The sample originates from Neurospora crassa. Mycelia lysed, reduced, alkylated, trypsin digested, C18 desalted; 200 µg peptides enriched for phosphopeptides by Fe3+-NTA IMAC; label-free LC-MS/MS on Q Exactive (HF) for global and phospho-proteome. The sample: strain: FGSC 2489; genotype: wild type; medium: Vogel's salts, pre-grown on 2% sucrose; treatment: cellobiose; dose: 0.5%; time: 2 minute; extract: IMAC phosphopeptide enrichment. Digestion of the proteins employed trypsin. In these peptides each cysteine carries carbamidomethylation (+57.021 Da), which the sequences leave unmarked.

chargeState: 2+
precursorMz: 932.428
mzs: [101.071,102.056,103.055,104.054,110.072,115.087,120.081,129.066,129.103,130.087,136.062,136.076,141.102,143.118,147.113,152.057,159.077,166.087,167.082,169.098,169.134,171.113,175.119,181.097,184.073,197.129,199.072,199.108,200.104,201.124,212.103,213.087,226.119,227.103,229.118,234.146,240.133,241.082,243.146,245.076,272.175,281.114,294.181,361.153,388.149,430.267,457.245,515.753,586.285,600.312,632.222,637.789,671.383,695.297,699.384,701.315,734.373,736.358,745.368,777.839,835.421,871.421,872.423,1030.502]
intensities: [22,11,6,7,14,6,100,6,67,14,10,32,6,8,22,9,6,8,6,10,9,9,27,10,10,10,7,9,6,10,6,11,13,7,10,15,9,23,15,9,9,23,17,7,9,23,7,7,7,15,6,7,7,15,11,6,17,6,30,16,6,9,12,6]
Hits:
1) KNT(+79.97)EAQQIAVDEYFK (high, 99%)
Modified residues: phosphorylation on T3
Formula: C79H123N20O30P
Intensity explained: 39%
Backbone bonds with an ion: 7 of 14
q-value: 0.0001
Organism: Neurospora crassa
Neutral mass: 1862.841 Da
Residues the ladder does not order: K1-N2, T3-I8, A9-V10
Interpreted peaks: {"y_1": 147.113, "y_2": 294.181, "y_3": 457.245, "y_4": 586.285, "y_5": 701.315, "y_7": 871.421, "b_2": 243.146, "y_1-H2O": 129.103, "y_1-NH3": 130.087, "b_2-NH3": 226.119, "immonium Q": 101.071, "immonium E": 102.056, "immonium F": 120.081, "immonium Y": 136.076}